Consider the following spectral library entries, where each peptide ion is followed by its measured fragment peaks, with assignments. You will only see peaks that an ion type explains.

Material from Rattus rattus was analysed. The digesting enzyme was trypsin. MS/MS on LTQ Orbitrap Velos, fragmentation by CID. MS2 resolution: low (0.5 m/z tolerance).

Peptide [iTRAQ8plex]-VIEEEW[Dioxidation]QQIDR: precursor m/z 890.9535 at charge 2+
(376.35 11) a1
(403.38 8) y3
(404.33 60) b1
(405.32 8) b1 isotope
(517.36 21) b2
(518.36 4) b2 isotope
(646.47 16) b3
(647.44 4) b3 isotope
(659.41 5) y5
(747.48 4) a4
(775.53 14) b4
(860.37 37) y6-NH3
(861.44 15) y6-NH3 isotope
(904.56 11) b5
(905.56 4) b5 isotope
(988.55 5) y7-H2O
(1006.49 19) y7
(1007.51 10) y7 isotope
(1117.50 4) y8-H2O
(1122.44 6) b6
(1135.49 30) y8
(1136.51 14) y8 isotope
(1246.47 10) y9-H2O
(1250.61 6) b7
(1264.48 38) y9
(1265.48 24) y9 isotope
(1377.59 100) y10
(1378.56 72) y10 isotope
(1491.81 4) b9
(1606.68 16) b10
(1607.66 18) b10 isotope
ID confidence: 90%